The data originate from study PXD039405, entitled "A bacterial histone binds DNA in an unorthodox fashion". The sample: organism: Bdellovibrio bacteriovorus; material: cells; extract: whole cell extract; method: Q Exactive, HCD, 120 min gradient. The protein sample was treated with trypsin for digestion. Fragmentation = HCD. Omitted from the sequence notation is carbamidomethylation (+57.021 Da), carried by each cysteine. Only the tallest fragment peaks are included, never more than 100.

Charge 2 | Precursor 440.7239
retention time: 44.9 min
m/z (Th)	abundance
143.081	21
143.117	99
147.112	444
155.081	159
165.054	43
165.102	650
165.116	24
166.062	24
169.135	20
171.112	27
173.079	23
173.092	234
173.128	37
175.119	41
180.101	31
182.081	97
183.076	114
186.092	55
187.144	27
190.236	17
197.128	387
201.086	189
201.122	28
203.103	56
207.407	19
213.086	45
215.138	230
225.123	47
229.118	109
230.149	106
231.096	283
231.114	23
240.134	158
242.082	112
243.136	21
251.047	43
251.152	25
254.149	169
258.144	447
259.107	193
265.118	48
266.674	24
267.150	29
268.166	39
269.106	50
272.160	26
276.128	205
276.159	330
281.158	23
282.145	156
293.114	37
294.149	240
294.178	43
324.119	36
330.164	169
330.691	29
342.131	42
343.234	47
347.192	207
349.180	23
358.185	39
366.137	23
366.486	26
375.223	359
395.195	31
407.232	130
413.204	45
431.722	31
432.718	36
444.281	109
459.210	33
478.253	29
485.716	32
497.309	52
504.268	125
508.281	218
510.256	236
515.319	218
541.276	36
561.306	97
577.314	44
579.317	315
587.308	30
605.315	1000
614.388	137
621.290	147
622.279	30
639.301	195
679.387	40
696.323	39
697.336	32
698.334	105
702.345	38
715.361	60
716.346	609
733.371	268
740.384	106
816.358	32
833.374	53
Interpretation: FQTEVEK
Reliability: very high
PTMs: none | Elemental formula: C39H61N9O14 | Calculated mass: 879.4338 Da | Backbone bonds with an ion: 6 of 6 | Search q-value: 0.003 | Taxon: Bdellovibrio bacteriovorus | Measured neutral mass: 879.433 Da | Order not fixed by the main ion series: none
Peak annotations:
147.112	y1
258.144	y2-H2O
259.107	b2-NH3
276.159	y2
330.164	internal-TEV
358.185	y6-H2O 2+
375.223	y3
431.722	precursor-H2O 2+
459.210	internal-TEVE
504.268	y4
587.308	y5-H2O
605.315	y5
715.361	y6-H2O
716.346	y6-NH3
733.371	y6